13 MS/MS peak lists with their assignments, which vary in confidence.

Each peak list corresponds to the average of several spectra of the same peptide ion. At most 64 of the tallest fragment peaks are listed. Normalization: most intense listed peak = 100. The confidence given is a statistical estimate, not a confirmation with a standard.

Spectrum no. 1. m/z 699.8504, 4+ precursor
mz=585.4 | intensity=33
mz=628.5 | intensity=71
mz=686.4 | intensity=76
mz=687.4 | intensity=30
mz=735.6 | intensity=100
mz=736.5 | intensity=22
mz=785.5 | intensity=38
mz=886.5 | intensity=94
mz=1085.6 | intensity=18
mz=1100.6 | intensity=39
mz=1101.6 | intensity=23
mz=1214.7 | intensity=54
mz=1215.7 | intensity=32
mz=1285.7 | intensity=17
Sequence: YTIHLPTSTAELSPGQDVTVTTHDGR
ID confidence: 90%
Calculated monoisotopic mass: 2795.3726 Da
What each peak is:
585.4: y_5+
628.5: b_5+
686.4: y_6+
687.4: y_6+ isotope
735.6: y_14++
785.5: y_7+
886.5: y_8+
1085.6: b_10+
1100.6: y_10+
1101.6: y_10+ isotope
1214.7: b_11+
1215.7: b_11+ isotope
1285.7: y_12+

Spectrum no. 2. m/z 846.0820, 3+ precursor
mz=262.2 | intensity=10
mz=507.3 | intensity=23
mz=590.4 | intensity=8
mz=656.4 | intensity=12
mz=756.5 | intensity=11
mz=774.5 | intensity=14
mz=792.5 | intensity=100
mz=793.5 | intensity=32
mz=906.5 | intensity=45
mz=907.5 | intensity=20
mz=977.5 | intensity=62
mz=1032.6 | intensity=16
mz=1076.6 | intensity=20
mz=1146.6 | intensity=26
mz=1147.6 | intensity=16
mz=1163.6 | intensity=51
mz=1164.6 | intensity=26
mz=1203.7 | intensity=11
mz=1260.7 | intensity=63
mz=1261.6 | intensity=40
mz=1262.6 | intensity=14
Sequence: YISGHNLFVDGGISVANPSTGTSKD
ID confidence: 90%
Calculated monoisotopic mass: 2535.2241 Da
What each peak is:
262.2: y_2+
507.3: y_5+
774.5: y_8-H2O+
792.5: y_8+
793.5: y_8+ isotope
906.5: y_9+
907.5: y_9+ isotope
977.5: y_10+
1076.6: y_11+
1146.6: b_10+
1147.6: b_10+ isotope
1163.6: y_12+
1164.6: y_12+ isotope
1203.7: b_11+
1260.7: b_12+
1261.6: b_12+ isotope

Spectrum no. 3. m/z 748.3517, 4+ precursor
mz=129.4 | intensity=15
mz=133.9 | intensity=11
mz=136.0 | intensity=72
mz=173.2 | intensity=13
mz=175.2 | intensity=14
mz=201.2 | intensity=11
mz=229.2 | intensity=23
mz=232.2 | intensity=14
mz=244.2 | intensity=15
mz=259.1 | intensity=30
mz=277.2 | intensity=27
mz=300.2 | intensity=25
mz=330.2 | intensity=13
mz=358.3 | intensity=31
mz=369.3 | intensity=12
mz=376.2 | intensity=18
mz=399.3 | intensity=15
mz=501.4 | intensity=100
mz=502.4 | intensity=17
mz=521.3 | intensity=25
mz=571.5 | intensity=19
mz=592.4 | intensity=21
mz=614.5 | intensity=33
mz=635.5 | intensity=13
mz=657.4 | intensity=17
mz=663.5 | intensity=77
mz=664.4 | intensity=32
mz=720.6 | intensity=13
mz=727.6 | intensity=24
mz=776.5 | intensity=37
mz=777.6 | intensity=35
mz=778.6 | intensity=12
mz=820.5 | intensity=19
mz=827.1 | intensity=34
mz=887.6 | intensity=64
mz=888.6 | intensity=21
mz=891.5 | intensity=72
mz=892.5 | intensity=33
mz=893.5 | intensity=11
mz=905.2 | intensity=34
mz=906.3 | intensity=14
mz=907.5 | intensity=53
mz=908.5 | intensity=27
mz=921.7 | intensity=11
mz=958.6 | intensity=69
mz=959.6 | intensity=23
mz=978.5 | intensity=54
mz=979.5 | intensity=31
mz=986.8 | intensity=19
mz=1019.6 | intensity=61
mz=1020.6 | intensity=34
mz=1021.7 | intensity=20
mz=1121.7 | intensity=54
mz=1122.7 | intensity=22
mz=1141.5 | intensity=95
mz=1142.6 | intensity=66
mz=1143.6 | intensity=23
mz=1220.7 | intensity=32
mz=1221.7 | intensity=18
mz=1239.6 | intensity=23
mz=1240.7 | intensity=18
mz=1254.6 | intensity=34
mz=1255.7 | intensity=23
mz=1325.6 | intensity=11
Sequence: VRDYEIDQYGVVNNAIYASYC[Carbamidomethyl]QHGR
ID confidence: 99%
Calculated monoisotopic mass: 2989.3777 Da
What each peak is:
136.0: immonium Y
175.2: y_1+
232.2: y_2+
369.3: y_3+
571.5: y_9++
657.4: y_5+
663.5: b_5+ or y_11++
720.6: y_12++
776.5: b_6+ or b_13++
820.5: y_6+
827.1: y_14++
891.5: b_7+
892.5: b_7+ isotope
905.2: y_16++
907.5: y_7+
908.5: y_7+ isotope
978.5: y_8+
979.5: y_8+ isotope
986.8: y_17++
1019.6: b_8+
1020.6: b_8+ isotope
1141.5: y_9+
1142.6: y_9+ isotope
1239.6: b_10+
1240.7: b_10+ isotope
1254.6: y_10+
1255.7: y_10+ isotope
1325.6: y_11+

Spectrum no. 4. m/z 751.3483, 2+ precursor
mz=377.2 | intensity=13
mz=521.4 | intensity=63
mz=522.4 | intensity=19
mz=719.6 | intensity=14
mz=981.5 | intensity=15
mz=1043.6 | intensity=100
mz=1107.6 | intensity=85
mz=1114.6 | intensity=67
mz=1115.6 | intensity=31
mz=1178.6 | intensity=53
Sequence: WHAPM[Oxidation]IDNPNYK
ID confidence: 90%
Calculated monoisotopic mass: 1500.6820 Da
What each peak is:
377.2: b_3-H2O+
521.4: y_4+
522.4: y_4+ isotope
981.5: b_8+
1107.6: y_9+
1178.6: y_10+

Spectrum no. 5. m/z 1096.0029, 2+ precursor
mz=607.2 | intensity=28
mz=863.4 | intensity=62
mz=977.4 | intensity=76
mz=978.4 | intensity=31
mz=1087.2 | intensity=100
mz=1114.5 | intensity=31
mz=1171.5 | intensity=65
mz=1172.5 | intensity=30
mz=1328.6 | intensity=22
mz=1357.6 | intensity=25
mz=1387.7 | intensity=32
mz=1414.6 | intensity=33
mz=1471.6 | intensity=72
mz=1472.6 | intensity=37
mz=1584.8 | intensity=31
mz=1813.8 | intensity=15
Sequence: YTIGGDLGGGEGHNGWVSC[Carbamidomethyl]VR
ID confidence: 90%
Calculated monoisotopic mass: 2189.9913 Da
What each peak is:
607.2: b_6+
863.4: y_7+
977.4: y_8+
978.4: y_8+ isotope
1087.2: p-H2O++
1114.5: y_9+
1171.5: y_10+
1172.5: y_10+ isotope
1328.6: b_14+
1357.6: y_12+
1414.6: y_13+
1471.6: y_14+
1472.6: y_14+ isotope
1584.8: y_15+
1813.8: y_18+

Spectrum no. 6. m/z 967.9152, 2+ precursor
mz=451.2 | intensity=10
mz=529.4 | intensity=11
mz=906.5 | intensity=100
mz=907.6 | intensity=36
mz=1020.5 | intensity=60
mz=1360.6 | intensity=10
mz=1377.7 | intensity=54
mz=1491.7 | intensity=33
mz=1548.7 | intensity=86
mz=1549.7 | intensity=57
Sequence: WSIGDGGGGGANC[Carbamidomethyl]VTRPNC[Carbamidomethyl]
ID confidence: 60%
Other contenders: something else 40%
What each peak is:
529.4: y_4-NH3+
906.5: y_7+
907.6: y_7+ isotope
1020.5: y_8+
1491.7: y_15+
1548.7: y_16+
1549.7: y_16+ isotope

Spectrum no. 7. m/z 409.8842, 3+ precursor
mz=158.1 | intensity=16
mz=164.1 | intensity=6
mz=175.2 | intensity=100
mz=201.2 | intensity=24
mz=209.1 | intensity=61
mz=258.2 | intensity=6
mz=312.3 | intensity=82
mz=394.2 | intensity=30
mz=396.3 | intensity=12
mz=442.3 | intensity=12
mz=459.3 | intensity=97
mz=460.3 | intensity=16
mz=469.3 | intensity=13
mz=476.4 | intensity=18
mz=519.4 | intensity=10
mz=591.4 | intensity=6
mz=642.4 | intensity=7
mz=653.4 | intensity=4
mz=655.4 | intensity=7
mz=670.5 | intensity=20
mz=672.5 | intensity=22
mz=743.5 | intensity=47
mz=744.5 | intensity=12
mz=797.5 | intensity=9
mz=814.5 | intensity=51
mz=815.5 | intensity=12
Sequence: YIHAANVFHR
ID confidence: 99%
Calculated monoisotopic mass: 1226.6309 Da
What each peak is:
158.1: y_1-NH3+
175.2: y_1+
312.3: y_2+
396.3: b_3-H2O+
442.3: y_3-NH3+
459.3: y_3+
460.3: y_3+ isotope
476.4: y_8++
642.4: a_6+
653.4: b_6-NH3+
655.4: y_5-NH3+
670.5: b_6+
672.5: y_5+
743.5: y_6+
744.5: y_6+ isotope
797.5: y_7-NH3+
814.5: y_7+
815.5: y_7+ isotope

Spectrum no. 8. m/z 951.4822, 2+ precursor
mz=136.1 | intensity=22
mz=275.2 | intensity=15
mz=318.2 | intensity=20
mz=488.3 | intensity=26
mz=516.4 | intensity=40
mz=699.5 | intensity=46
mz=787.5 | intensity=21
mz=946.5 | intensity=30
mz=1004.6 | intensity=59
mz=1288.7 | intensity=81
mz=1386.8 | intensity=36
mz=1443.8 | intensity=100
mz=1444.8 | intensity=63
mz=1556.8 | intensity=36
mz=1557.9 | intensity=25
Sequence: VVM[Oxidation]IGVGQVGC[Carbamidomethyl]SPNELAR
ID confidence: 90%
Calculated monoisotopic mass: 1900.9499 Da
What each peak is:
318.2: a_3+
488.3: y_4+
516.4: b_5+
699.5: y_6+
946.5: y_8+
1386.8: y_13+
1443.8: y_14+
1444.8: y_14+ isotope
1556.8: y_15+
1557.9: y_15+ isotope

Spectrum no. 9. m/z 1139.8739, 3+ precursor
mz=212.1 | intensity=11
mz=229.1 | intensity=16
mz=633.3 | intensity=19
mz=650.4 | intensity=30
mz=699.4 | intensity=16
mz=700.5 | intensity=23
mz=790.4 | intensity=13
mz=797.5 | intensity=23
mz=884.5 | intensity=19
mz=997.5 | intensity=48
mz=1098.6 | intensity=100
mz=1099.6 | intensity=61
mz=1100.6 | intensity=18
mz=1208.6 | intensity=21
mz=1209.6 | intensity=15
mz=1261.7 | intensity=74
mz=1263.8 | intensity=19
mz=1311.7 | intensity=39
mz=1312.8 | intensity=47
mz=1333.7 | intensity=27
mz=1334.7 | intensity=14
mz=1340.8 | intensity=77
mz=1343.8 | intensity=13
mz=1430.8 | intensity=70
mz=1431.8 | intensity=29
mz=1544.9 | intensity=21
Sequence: YPLAVRPFYTMPC[Carbamidomethyl]YDNPAYTNSFDVFIR
ID confidence: 90%
Calculated monoisotopic mass: 3416.5998 Da
What each peak is:
700.5: b_6+
797.5: b_7+
997.5: y_8+
1098.6: y_9+
1099.6: y_9+ isotope
1208.6: b_10+
1209.6: b_10+ isotope
1261.7: y_10+

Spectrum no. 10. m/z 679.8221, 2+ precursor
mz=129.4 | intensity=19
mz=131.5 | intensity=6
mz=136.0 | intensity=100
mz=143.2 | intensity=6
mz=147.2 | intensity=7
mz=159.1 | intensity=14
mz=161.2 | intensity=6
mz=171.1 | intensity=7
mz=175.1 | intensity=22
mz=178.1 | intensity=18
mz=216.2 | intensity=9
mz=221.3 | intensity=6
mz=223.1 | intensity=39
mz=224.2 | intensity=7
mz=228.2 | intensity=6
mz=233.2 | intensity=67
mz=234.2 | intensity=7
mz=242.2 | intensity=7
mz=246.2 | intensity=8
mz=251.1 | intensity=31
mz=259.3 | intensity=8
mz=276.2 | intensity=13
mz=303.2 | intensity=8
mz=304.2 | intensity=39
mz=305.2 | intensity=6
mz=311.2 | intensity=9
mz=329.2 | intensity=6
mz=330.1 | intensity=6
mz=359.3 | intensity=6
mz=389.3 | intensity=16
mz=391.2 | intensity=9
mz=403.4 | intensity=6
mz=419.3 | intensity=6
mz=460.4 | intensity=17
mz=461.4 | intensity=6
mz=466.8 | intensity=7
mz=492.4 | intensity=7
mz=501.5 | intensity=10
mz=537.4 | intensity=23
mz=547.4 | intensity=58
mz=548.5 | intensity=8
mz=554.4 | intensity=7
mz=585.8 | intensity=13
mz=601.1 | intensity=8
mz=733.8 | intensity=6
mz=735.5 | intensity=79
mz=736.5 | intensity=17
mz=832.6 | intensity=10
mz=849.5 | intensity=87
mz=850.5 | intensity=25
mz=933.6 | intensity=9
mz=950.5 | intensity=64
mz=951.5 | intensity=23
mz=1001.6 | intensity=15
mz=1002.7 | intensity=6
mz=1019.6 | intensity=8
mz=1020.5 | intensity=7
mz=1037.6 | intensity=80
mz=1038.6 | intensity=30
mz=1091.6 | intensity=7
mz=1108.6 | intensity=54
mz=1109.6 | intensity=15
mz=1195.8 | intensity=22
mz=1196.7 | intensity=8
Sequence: YSASTNGMSALTR
ID confidence: 99%
Calculated monoisotopic mass: 1357.6296 Da
What each peak is:
175.1: y_1+
223.1: a_2+
233.2: b_2-H2O+
251.1: b_2+
259.3: y_2-NH3+
276.2: y_2+
304.2: b_3-H2O+
359.3: y_7-H2O++
389.3: y_3+
391.2: b_4-H2O+
460.4: y_4+
461.4: y_4+ isotope
466.8: y_9-H2O++
492.4: b_5-H2O+
547.4: y_5+
548.5: y_5+ isotope
735.5: y_7+
736.5: y_7+ isotope
849.5: y_8+
850.5: y_8+ isotope
950.5: y_9+
951.5: y_9+ isotope
1019.6: y_10-H2O+
1037.6: y_10+
1038.6: y_10+ isotope
1091.6: y_11-NH3+
1108.6: y_11+
1109.6: y_11+ isotope
1195.8: y_12+
1196.7: y_12+ isotope

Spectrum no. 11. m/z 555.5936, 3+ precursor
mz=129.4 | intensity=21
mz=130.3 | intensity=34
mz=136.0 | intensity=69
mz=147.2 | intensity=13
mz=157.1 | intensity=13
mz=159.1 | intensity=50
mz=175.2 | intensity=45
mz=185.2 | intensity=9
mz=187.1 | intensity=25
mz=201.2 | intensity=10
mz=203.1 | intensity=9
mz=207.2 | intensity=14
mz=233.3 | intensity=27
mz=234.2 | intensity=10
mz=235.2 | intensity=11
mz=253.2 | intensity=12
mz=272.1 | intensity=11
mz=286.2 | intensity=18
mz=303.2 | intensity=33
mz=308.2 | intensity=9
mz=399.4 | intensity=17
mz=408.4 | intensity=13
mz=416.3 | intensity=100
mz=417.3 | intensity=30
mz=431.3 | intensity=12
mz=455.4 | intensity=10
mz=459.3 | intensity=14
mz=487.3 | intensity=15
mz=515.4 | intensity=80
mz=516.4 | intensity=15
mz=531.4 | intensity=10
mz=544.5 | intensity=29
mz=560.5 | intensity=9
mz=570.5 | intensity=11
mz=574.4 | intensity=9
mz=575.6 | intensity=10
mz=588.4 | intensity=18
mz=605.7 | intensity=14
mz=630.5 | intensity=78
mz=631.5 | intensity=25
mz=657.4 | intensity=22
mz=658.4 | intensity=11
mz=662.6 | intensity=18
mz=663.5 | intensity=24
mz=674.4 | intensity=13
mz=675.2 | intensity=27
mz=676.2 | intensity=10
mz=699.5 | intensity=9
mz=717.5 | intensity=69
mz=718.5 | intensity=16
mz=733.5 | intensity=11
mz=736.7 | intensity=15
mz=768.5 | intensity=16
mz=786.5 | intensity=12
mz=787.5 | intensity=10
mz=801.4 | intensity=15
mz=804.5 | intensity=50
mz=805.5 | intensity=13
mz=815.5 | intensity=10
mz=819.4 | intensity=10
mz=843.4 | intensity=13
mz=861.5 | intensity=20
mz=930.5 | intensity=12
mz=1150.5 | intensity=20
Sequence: YADHTSWSSDVIQR
ID confidence: 99%
Calculated monoisotopic mass: 1663.7590 Da
What each peak is:
136.0: immonium Y
159.1: immonium W
175.2: y_1+
207.2: a_2+
235.2: b_2+
286.2: y_2-NH3+
303.2: y_2+
416.3: y_3+
417.3: y_3+ isotope
431.3: b_7++
459.3: a_4+
515.4: y_4+
516.4: y_4+ isotope
588.4: b_5+
630.5: y_5+
631.5: y_5+ isotope
657.4: b_6-H2O+
699.5: y_6-H2O+
717.5: y_6+
718.5: y_6+ isotope
786.5: y_7-H2O+
804.5: y_7+
805.5: y_7+ isotope
843.4: b_7-H2O+
861.5: b_7+
930.5: b_8-H2O+
1150.5: b_10+

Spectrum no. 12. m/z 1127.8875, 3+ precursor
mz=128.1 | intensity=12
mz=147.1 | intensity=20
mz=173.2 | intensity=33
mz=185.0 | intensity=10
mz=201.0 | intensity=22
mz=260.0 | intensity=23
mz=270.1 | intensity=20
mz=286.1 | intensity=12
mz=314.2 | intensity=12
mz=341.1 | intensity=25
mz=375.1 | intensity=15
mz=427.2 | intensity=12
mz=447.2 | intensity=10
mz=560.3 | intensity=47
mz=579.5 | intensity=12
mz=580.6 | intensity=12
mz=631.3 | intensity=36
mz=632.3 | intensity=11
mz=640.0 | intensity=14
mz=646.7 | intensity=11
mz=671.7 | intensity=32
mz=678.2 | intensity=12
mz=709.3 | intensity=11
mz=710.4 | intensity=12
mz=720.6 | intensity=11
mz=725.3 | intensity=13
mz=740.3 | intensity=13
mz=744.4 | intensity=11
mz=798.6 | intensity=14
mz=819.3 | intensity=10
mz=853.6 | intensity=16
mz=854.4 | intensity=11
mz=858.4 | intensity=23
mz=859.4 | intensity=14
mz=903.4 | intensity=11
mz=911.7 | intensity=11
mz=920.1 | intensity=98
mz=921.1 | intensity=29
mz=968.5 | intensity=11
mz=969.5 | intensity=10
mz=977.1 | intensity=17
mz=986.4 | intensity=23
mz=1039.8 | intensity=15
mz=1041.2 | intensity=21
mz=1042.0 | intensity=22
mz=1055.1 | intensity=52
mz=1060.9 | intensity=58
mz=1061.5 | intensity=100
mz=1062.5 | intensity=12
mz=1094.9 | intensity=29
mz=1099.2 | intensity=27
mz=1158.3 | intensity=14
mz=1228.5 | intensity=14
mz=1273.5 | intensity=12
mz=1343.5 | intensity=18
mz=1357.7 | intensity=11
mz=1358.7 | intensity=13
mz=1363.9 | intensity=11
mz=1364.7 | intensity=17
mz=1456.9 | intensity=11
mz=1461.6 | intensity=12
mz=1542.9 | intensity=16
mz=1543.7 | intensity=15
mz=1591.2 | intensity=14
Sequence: VTPGDALSM[Oxidation]N[Deamidated]RPSEAPPTSVEELQNLAGGADIK
ID confidence: 99%
Calculated monoisotopic mass: 3380.6406 Da
What each peak is:
147.1: y_1+
173.2: a_2+
201.0: b_2+
260.0: y_2+
270.1: a_3+
375.1: y_3+
560.3: y_6+
631.3: y_7+
632.3: y_7+ isotope
744.4: y_8+
858.4: y_9+
859.4: y_9+ isotope
920.1: y_18++ or b_18++
968.5: y_10-H2O+
986.4: y_10+
1061.5: y_31+++
1094.9: y_32+++
1228.5: y_12+
1343.5: b_13+
1357.7: y_13+
1364.7: y_26++
1456.9: y_28++
1542.9: y_30++
1543.7: y_15+
1591.2: y_31++

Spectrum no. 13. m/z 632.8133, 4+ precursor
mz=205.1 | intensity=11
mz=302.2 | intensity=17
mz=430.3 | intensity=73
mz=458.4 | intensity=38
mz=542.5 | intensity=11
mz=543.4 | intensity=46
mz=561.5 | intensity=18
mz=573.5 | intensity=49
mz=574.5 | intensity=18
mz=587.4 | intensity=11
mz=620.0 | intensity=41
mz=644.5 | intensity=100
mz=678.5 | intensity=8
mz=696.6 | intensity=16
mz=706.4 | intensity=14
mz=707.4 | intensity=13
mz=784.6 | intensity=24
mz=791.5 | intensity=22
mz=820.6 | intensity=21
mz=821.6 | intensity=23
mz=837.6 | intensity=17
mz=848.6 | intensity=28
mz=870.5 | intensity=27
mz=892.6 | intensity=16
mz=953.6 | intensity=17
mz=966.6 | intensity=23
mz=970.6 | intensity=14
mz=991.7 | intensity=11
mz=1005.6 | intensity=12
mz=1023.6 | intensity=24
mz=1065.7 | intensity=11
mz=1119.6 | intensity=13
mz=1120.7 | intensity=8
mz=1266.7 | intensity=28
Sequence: YHELPTAGHLFPM[Oxidation]ADGMADVIVK
ID confidence: 80%
Other contenders: YHELPTAGHLFPMADGM[Oxidation]ADVIVK 10%
These differ only in where the modification sits.
What each peak is for the first candidate:
430.3: b_3+
458.4: y_4+
543.4: b_4+
573.5: y_5+
574.5: y_5+ isotope
644.5: y_6+
696.6: y_13-H2O++
791.5: b_14++
821.6: y_15-H2O++
1119.6: b_10+
1120.7: b_10+ isotope
1266.7: b_11+

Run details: Species: Zea mays. Tandem mass spectra were obtained by HCD. Low-resolution MS/MS; allow 0.5 m/z on fragment masses.